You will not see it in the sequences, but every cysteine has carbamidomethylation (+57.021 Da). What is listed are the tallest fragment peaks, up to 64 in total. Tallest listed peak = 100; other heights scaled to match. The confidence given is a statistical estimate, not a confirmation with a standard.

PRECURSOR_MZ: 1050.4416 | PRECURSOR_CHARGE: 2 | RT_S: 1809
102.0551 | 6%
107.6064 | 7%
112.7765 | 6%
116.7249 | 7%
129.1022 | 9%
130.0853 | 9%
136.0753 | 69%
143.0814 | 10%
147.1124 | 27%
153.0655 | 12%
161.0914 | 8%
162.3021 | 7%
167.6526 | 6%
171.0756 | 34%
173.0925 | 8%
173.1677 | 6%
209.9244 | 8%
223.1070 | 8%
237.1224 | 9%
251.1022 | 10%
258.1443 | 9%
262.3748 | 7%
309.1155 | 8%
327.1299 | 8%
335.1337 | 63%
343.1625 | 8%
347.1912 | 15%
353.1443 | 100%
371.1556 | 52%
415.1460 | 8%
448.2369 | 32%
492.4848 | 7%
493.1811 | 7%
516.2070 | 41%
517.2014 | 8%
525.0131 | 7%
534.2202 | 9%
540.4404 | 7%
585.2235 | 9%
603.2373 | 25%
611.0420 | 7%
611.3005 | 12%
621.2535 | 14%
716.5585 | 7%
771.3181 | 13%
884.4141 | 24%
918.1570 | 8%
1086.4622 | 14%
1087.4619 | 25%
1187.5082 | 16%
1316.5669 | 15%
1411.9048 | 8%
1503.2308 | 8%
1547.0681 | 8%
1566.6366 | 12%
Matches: {"(pyro)-QASTYSYETSDLCYTAEK": "99%"}
Calculated monoisotopic mass: 2098.8677 Da
Mass error: +0.4 ppm
Protein match: Microtubule-associated protein 1B (MAP1B, P46821)
Species: Homo sapiens
Observed mass: 2098.869 Da
Order not fixed by the main ion series: Q1-T4, S10-D11, L12-C13, A16-E17
Identified fragments: y1 (147.1124); y3 (347.1912); y4 (448.2369); y5 (611.3005); y7 (884.4141); y9 (1086.4622); y10 (1187.5082); y11 (1316.5669); y13 (1566.6366); b4 (371.1556); b5 (534.2202); b6 (621.2535); y1-H2O (129.1022); y1-NH3 (130.0853); y2-H2O (258.1443); b4-H2O (353.1443); b5-H2O (516.2070); b5-NH3 (517.2014); b6-H2O (603.2373); a4 (343.1625); int(TA) (173.0925); int(YS-CO) (223.1070); int(YS) (251.1022); E immonium (102.0551); Y immonium (136.0753)

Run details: Material from Homo sapiens was analysed. Post-mortem brain tissue from a person with dementia was separated by ultracentrifugation into soluble and aggregated (amyloidal plaque) protein fractions to profile their proteomes and protein deamidation. Tryptic peptides of each preparation were fractionated by ERLIC and each fraction analysed by LC-MS/MS. Sample details: run type: fraction series; material: post-mortem brain tissue; clinical group: dementia; fraction: ERLIC fraction 15. Fragmentation used: HCD.